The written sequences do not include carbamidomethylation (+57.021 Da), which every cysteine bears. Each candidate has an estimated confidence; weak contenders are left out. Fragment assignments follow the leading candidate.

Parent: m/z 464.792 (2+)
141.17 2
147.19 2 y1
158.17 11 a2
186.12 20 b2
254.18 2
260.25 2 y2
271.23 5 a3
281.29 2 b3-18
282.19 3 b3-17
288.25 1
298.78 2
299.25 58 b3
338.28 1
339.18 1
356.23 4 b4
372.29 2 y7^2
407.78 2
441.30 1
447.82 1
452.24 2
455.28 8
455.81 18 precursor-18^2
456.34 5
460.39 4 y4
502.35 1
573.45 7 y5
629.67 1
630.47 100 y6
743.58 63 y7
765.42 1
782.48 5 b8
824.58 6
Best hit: NAIGISLIK
Probability correct: 99%
Alternatives: n/a
Modified residues: none | Formula: C42H77N11O12 | Calculated monoisotopic mass: 927.5753 Da | Order not fixed by the main ion series: N1-A2, S6-L7

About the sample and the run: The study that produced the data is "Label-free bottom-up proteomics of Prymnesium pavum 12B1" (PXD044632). The sample under study is from Prymnesium parvum. Experimental condition: strain: 12B1; material: lyophilized cell pellet; extract: tryptic peptides (urea/SDS lysate). Proteolysis was carried out with trypsin. Instrument = Orbitrap Fusion; fragmentation = CID. Low-resolution MS/MS; allow 0.5 m/z on fragment masses.